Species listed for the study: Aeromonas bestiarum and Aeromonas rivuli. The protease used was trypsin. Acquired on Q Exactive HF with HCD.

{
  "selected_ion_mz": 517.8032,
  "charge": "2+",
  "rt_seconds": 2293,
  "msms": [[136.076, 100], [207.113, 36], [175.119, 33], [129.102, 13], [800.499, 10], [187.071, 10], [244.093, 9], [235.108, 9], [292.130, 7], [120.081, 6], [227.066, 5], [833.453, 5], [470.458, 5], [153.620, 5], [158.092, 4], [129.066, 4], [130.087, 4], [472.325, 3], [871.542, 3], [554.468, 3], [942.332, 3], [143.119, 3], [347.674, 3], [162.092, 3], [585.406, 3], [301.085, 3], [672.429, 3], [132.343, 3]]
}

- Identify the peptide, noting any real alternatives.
  YAGASILLAR
Est. probability: 0.99

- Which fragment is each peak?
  {"y1": 175.12, "y4": 472.33, "y5": 585.41, "y8": 800.50, "y9": 871.54, "b2": 235.11, "b3": 292.13, "y1-NH3": 158.09, "a2": 207.11, "internal AG": 129.07, "imm Y": 136.08}

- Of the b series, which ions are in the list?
  b2 and b3.